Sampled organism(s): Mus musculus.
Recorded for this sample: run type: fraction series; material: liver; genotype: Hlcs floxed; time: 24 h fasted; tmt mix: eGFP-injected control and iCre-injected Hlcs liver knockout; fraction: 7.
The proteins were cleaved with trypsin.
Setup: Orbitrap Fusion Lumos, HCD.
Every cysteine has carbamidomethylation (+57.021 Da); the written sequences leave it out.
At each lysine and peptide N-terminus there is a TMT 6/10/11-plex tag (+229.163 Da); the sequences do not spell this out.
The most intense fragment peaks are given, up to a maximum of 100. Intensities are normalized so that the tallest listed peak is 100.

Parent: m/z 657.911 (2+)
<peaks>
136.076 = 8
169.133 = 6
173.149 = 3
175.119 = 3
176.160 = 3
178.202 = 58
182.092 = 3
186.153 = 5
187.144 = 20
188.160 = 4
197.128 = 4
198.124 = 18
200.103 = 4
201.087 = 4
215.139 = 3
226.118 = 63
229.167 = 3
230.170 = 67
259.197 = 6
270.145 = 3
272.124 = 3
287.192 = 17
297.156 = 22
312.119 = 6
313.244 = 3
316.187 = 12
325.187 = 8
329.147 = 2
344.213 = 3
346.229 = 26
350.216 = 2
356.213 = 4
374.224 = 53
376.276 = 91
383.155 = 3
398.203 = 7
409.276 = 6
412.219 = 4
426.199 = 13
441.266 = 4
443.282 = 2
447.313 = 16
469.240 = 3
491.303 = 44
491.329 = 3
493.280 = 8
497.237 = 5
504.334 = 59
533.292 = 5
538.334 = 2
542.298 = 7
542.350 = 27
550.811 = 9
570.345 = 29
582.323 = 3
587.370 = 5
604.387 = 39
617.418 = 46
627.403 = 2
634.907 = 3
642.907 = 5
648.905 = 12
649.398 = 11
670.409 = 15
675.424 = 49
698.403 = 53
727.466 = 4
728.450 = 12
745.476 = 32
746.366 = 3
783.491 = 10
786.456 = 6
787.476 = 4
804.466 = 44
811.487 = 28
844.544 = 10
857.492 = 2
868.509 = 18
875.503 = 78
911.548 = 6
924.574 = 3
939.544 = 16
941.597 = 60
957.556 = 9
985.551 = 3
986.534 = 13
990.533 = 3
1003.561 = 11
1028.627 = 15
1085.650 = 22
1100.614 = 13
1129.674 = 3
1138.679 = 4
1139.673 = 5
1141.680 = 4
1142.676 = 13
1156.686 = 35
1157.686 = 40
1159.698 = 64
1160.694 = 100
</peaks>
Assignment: GSPVQLGAK, probability 99%
Elemental formula: C53[13C]8H105N13[15N]2O16
Calculated mass: 1313.8073 Da
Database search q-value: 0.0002
Protein's organism: Mus musculus
Neutral mass: 1313.807 Da
Stretches of unproven order: none
Labelled peaks: y(1) at 376.276 | y(2) at 447.313 | y(3) at 504.334 | y(4) at 617.418 | y(5) at 745.476 | y(6) at 844.544 | y(7) at 941.597 | y(8) at 1028.627 | b(1) at 287.192 | b(2) at 374.224 | b(4) at 570.345 | b(5) at 698.403 | b(6) at 811.487 | b(7) at 868.509 | b(8) at 939.544 | y(5)-NH3 at 728.450 | y(7)-NH3 at 924.574 | b(2)-H2O at 356.213 | a(1) at 259.197 | a(2) at 346.229 | a(3) at 443.282 | a(4) at 542.350 | a(5) at 670.409 | a(6) at 783.491 | a(8) at 911.548 | precursor-H2O^2+ at 648.905 | precursor-NH3^2+ at 649.398 | int PVQ at 325.187 | int SPVQ at 412.219 | intact tag at 230.170